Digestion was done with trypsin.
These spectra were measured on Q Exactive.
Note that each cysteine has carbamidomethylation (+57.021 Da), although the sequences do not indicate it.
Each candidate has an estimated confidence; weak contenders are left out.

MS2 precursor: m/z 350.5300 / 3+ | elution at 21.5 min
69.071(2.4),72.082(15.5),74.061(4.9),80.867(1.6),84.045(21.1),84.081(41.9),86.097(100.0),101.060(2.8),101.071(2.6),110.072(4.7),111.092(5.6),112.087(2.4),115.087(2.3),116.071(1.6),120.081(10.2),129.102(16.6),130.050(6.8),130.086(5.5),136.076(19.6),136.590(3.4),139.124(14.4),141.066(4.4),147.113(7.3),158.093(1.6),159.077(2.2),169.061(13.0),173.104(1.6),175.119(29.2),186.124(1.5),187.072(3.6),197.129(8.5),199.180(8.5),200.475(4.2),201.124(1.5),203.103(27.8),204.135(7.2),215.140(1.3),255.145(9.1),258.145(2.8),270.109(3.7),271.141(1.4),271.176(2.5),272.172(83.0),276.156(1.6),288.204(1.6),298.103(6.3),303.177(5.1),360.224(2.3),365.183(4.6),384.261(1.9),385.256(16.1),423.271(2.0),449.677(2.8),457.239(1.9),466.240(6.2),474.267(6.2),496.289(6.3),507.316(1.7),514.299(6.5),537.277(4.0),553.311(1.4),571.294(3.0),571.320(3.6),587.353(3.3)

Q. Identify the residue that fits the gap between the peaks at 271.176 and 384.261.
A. Taking the difference yields 113.085, in agreement with leucine or isoleucine (L/I), residue mass 113.084.

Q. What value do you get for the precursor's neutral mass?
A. The value is 1048.568 Da, the product of (m/z − 1.00728) and 3.

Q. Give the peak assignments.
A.
* 84.045 = imm. E-H2O
* 84.081 = imm. K-NH3
* 86.097 = imm. L/I
* 101.071 = imm. Q
* 112.087 = imm. R-NH3
* 136.076 = imm. Y
* 158.093 = y1-NH3
* 175.119 = y1
* 271.176 = b3
* 303.177 = y2
* 384.261 = b4
* 466.240 = y3
* 537.277 = y4

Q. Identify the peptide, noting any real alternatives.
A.
1. KAALEAYQR, very strong, 99%

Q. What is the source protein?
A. Tetratricopeptide repeat protein (TPHV1_20137, A0A0B7GXE6, Treponema phagedenis), residues 194 to 202 (other genes whose proteins hold it: 1).

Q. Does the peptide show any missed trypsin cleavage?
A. 1; cleavage was missed after K1.

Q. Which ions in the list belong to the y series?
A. y1, y2, y3 and y4.

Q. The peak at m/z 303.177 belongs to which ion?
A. m/z 303.177 is identified as y2, representing the last 2 residues (QR), charge 1+.